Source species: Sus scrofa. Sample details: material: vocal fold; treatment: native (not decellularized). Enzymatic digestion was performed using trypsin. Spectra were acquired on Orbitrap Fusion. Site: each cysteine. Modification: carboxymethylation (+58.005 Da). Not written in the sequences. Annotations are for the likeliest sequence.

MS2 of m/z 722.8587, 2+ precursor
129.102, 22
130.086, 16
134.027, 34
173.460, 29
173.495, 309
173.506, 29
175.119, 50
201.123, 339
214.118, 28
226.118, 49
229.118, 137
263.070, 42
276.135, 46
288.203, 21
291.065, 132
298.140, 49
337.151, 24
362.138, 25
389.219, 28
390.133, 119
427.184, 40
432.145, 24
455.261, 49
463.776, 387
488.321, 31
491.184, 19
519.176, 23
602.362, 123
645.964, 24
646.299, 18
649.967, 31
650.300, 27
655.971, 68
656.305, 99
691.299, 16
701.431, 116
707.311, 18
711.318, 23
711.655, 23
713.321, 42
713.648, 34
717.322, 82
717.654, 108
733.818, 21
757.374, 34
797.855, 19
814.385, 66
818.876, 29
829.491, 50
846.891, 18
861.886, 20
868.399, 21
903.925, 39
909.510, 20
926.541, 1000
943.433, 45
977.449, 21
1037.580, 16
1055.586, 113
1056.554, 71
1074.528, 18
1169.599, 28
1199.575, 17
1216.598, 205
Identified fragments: 175.119 is y1; 201.123 is a2; 214.118 is int VN; 226.118 is int PQ; 229.118 is b2; 263.070 is int CE-28; 288.203 is y2; 291.065 is int CE; 362.138 is a3; 390.133 is b3; 455.261 is y8-17^2+; 463.776 is y8^2+; 488.321 is y4; 491.184 is a4; 519.176 is b4; 602.362 is y5; 701.431 is y6; 829.491 is y7; 909.510 is y8-17; 926.541 is y8; 1037.580 is y9-18; 1055.586 is y9; 1199.575 is y10-17; 1216.598 is y10
Matches:
* DICEPQVNSLLR: very high
Mods: only the fixed ones; Formula: C60H101N17O22S; Theoretical neutral mass: 1443.7028 Da; Error: +0.0 ppm; Bonds covered: 9 of 11; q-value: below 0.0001; Measured neutral mass: 1443.703 Da